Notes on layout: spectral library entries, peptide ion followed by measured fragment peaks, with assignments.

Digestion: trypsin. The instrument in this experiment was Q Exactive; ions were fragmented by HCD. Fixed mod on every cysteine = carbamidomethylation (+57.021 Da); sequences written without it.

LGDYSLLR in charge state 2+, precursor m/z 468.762
{86.0972, 1000} imm. L/I
{72.0817, 521}
{143.1181, 262} a2
{175.1192, 239} y1
{230.1501, 214}
{120.0812, 212}
{678.3759, 199}
{136.0759, 187} imm. Y
{416.2255, 185}
{70.0660, 165}
{171.1129, 151} b2
{596.2096, 146}
{823.4319, 141} y7
{129.1025, 137}
{84.0452, 102}
{738.3594, 101}
{677.3744, 91}
{185.1650, 91}
{488.3206, 87} y4
{173.1286, 73}
{117.0663, 73}
{84.0816, 70}
{235.1081, 70}
{201.1235, 67}
{766.4106, 66} y6
{102.0555, 64}
{651.3824, 63} y5
{101.0716, 59}
{286.1395, 59} b3
{74.0609, 53}
{261.1562, 51}
{185.1288, 48}
{255.1452, 45}
{258.1449, 44} a3
{723.3668, 43}
{147.1129, 42}
{212.1398, 41}
{197.1288, 41}
{689.3723, 40}
{96.8709, 38}
{531.3092, 37}
{582.2712, 37}
{839.4058, 37}
{159.0767, 36}
{272.1729, 36}
{329.1927, 35}
{215.1387, 35}
{674.3662, 34}
{213.1598, 33}
{158.0926, 33} y1-NH3
{112.0873, 33} imm. R-NH3
{408.2270, 30}
{115.0871, 30}
{110.0720, 30}
{560.2165, 30}
{288.2030, 30} y2
{129.0658, 29}
{128.1072, 29}
{88.0401, 29} imm. D
{130.0866, 29}
{187.1071, 28}
{251.1028, 28}
{240.1347, 27}
{530.3029, 26}
Probability: 0.90
Competing matches: LGDYSILR - 0.10

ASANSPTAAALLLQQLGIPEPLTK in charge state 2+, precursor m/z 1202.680
{684.3937, 1000} y6
{458.2976, 407} y4
{854.4985, 243} y8
{1336.7855, 208} y12
{1449.8684, 174} y13
{1633.9935, 149} y15
{1223.7007, 135} y11
{1562.9496, 125} y14
{1705.0189, 125} y16
{967.5836, 118} y9
{1974.1799, 106} y19
{1095.6416, 82} y10
{797.4854, 80}
{1068.5670, 76} b12
{955.4841, 75} b11
{431.1886, 75} b5
{1206.6770, 74} y11-NH3
{771.3620, 65} b9
{842.3992, 62} b10
{754.3392, 60} b9-NH3
{1720.9618, 59} b18
{700.3250, 54} b8
{753.3528, 53} b9-H2O
{825.3776, 51} b10-NH3
{1181.6511, 50} b13
{682.3147, 50} b8-H2O
{1078.6193, 47} y10-NH3
{683.2985, 46} b8-NH3
{938.4666, 46} b11-NH3
{248.1604, 46} y2
{1703.9523, 44} b18-H2O M+1
{413.1776, 40} b5-H2O
{1050.5568, 39} b12-H2O
{1776.0645, 39} y17
{824.3881, 37} b10-H2O
{1550.8560, 37} b16
{937.4755, 36} b11-H2O
{525.3036, 33} internal PTAAAL
{666.3887, 33} y6-H2O
{1290.7811, 33}
{665.2867, 32}
{1437.7714, 31} b15
{1607.8835, 30} b17
{638.3885, 29}
{273.1195, 28} internal SAN
{736.3241, 28}
{538.2877, 28} internal PEPLT
{1309.7166, 27} b14
{437.2417, 27} internal IPEP
{1291.7688, 27}
{1163.6464, 25} b13-H2O
{412.2178, 25} internal PTAAA
{341.1825, 25} internal PTAA
{910.4802, 24}
{1702.9501, 24} b18-H2O
{1590.8541, 23} b17-NH3
{611.2778, 23} b7-H2O
{312.1912, 22} internal PLT
{499.2509, 22}
{1023.5684, 21}
{440.2892, 21} y4-H2O
{629.2903, 21} b7
{414.1599, 21} b5-NH3
{613.2883, 20}
Probability: 0.99

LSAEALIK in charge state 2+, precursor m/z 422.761
{86.0971, 1000} imm. L/I
{731.4292, 275} y7
{173.1285, 187} a2
{644.3973, 177} y6
{201.1235, 116} b2
{472.2406, 59} b5
{385.2078, 59} internal AEAL
{63.1577, 57}
{260.1965, 53} y2
{444.3193, 51} y4
{359.1558, 42} internal SAEA
{147.1128, 39} y1
{573.3593, 39} y5
{272.1238, 36} internal AEA
{155.1180, 29}
{96.8738, 28}
{183.1127, 27} b2-H2O
{454.2296, 24} b5-H2O
{373.2820, 23} y3
{125.1076, 23}
{129.1021, 18} y1-H2O
{201.0883, 18} internal AE
{159.0769, 17} internal SA
{741.4147, 17}
{357.2140, 16} y7-H2O^2+
{585.3259, 16} b6
{444.2479, 14} a5
{314.1711, 14} internal EAL
{81.2706, 14}
{130.0867, 13} y1-NH3
{713.4214, 12} y7-H2O
{254.1503, 11} b3-H2O
{131.0819, 11} internal SA-CO
{71.6002, 10}
Probability: 0.99

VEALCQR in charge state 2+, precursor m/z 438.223
{72.0816, 1000} imm. V
{647.3297, 792} y5
{201.1236, 614} a2
{129.1025, 556}
{70.0660, 494}
{175.1192, 483} y1
{234.1239, 482}
{229.1184, 430} b2
{402.1878, 396}
{86.0972, 389} imm. L/I
{84.0815, 366}
{623.2791, 334}
{428.7005, 318}
{101.0715, 290} imm. Q
{74.0609, 259}
{361.1829, 250}
{143.1180, 238}
{463.2073, 198} y3
{776.3719, 196} y6
{353.6616, 192}
{576.2926, 167} y4
{136.0757, 160}
{102.0555, 156} imm. E
{407.1786, 153}
{141.1022, 142}
{169.0974, 142}
{301.1182, 137}
{120.0811, 129}
{181.0974, 122}
{147.1130, 118}
{110.0715, 110}
{394.1725, 108}
{633.2613, 105}
{497.2579, 105}
{343.2089, 103}
{84.0452, 100} imm. E-H2O
{300.1562, 99} b3
{689.2839, 93}
{130.0866, 87}
{129.0662, 82}
{158.0923, 82} y1-NH3
{166.0979, 80}
{531.2712, 78}
{63.8323, 75}
{104.0534, 73}
{257.1291, 71}
{283.1064, 71}
{172.1078, 69}
{157.1336, 65}
{112.0875, 64} imm. R-NH3
{403.1859, 62}
{183.1135, 60}
{303.1783, 58} y2
{497.7534, 57}
{420.1861, 56}
{386.6859, 56}
{115.0868, 55}
{476.2133, 54}
{252.1331, 52}
{367.6586, 51}
{199.9870, 51}
{272.1730, 50}
{88.0400, 50}
{432.2194, 48}
Probability: 0.99

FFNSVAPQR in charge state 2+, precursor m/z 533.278
{120.0812, 1000} imm. F
{771.4108, 821} y7
{267.1495, 786} a2
{471.2679, 543} y4
{657.3677, 342} y6
{400.2307, 266} y3
{570.3367, 262} y5
{295.1442, 242} b2
{86.0972, 202}
{780.3998, 190}
{679.3550, 133}
{754.3862, 130} y7-NH3
{262.1183, 84} internal FN
{409.1874, 73} b3
{918.4830, 73} y8
{175.1191, 70} y1
{478.2080, 69} b4-H2O
{87.0560, 64} imm. N
{383.2032, 61} y3-NH3
{494.2719, 59}
{433.2306, 52}
{202.0821, 46} internal NS
{901.4503, 41} y8-NH3
{286.1408, 41}
{753.3974, 41} y7-H2O
{85.7130, 40}
{496.2190, 38} b4
{258.1451, 38} internal SVA
{301.1512, 35} internal NSV
{524.2686, 34} parent-H2O^2+
{550.2672, 28}
{283.1394, 26} internal NSV-H2O
{387.1875, 26}
{377.2025, 25} y7-H2O^2+
{622.3312, 25}
{680.3481, 25}
{919.4746, 25}
{331.1406, 24} internal FNS-H2O
{171.1497, 24}
{403.1991, 24}
{96.8706, 17}
{96.8770, 14}
{454.2409, 14} y4-NH3
{174.0874, 14} internal NS-CO
{233.1274, 14}
{85.7073, 14}
{430.2110, 13}
{88.0403, 13}
{667.3488, 12}
{639.3564, 12} y6-H2O
{515.2631, 12}
{648.3132, 12} b6-H2O
{450.7385, 12} y8-H2O^2+
{377.6986, 11} y7-NH3^2+
{423.2357, 11}
{604.3210, 11}
{86.1020, 11}
{577.2708, 11}
{173.0558, 11}
{349.1513, 11} internal FNS
{349.1914, 11}
{866.4464, 10}
{432.7244, 10}
{377.1435, 10}
Probability: 0.99

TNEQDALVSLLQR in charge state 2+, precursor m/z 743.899
{616.3784, 1000} y5
{216.0981, 962} b2
{715.4471, 849} y6
{1014.5969, 644} y9
{828.5303, 556} y7
{899.5693, 427} y8
{1100.6305, 367}
{1142.6533, 349} y10
{175.1192, 326} y1
{345.1404, 325} b3
{315.1660, 299}
{1271.7078, 260} y11
{416.2621, 236} y3
{136.0760, 235}
{500.2344, 186}
{188.1032, 185} a2
{303.1772, 174} y2
{120.0812, 163}
{529.3451, 156} y4
{1171.6724, 154}
{129.1025, 148}
{228.1347, 129}
{328.1145, 126} b3-NH3
{244.0927, 118} internal NE
{642.2337, 113} b6-NH3
{1270.7308, 107}
{199.0713, 105} b2-NH3
{129.0661, 103}
{426.1617, 103}
{355.1249, 101}
{1258.7262, 98}
{683.3610, 96}
{198.0871, 96} b2-H2O
{429.1985, 96}
{249.1610, 94}
{571.2006, 92} b5-NH3
{187.1444, 92}
{613.3168, 90}
{487.2510, 89}
{1088.6207, 89}
{975.5409, 88}
{300.1535, 87} internal DAL
{183.1493, 85}
{327.1320, 83} b3-H2O
{201.1237, 81} internal SL
{143.1177, 81}
{285.1558, 80}
{314.1725, 80}
{240.0977, 79}
{473.1997, 77} b4
{362.1672, 77}
{755.3133, 73}
{173.1290, 72} internal SL-CO
{157.1331, 71}
{588.2254, 71} b5
{229.1174, 70}
{200.1397, 70}
{386.2050, 69}
{213.0870, 68}
{117.0661, 67}
{147.1131, 67}
{761.4108, 67}
{1125.6320, 66} y10-NH3
{748.4190, 64}
Probability: 0.99